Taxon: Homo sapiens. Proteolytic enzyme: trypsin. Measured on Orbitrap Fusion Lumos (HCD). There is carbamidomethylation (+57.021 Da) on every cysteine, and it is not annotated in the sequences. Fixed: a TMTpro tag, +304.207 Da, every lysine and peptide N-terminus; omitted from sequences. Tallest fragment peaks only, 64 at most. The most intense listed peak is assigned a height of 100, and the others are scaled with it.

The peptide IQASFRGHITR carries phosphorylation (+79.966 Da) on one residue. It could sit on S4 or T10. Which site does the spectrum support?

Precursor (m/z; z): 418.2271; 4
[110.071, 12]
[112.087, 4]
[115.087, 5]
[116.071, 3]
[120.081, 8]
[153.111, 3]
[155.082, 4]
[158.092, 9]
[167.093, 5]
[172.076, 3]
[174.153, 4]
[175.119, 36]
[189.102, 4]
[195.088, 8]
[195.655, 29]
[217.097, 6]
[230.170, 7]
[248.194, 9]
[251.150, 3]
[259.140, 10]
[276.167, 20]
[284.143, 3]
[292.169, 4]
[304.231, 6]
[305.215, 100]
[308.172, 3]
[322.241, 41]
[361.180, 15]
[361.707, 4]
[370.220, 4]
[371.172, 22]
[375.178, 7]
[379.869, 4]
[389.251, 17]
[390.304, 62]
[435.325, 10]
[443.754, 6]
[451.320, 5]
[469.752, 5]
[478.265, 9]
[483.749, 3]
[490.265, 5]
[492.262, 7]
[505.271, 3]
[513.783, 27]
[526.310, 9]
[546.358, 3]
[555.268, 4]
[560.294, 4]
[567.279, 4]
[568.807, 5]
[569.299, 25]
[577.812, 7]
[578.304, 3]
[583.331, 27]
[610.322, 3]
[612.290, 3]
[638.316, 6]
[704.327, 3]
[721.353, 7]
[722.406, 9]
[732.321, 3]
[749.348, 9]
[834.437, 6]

So it is S4: IQAS(ph)FRGHITR. The ion evidence from y(2) at 276.167, y(3) at 389.251 and y(5) at 583.331 matches a modified S4 and not a modification on T10.

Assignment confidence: 99%
Fragment matches: 110.07 is imm. H | 112.09 is imm. R-NH3 | 120.08 is imm. F | 158.09 is y(1)-NH3 | 175.12 is y(1) | 259.14 is y(2)-NH3 | 276.17 is y(2) | 292.17 is y(5) 2+ | 305.22 is cleaved tag | 308.17 is int. GHI | 361.71 is y(6)-NH3 2+ | 370.22 is y(6) 2+ | 389.25 is y(3) | 390.30 is a(1) | 443.75 is y(7) 2+ | 478.27 is y(8)-H3PO4 2+ | 513.78 is y(9)-H3PO4 2+ | 526.31 is y(4) | 546.36 is b(2) | 577.81 is y(10)-H3PO4 2+ | 583.33 is y(5) | 722.41 is y(6)-NH3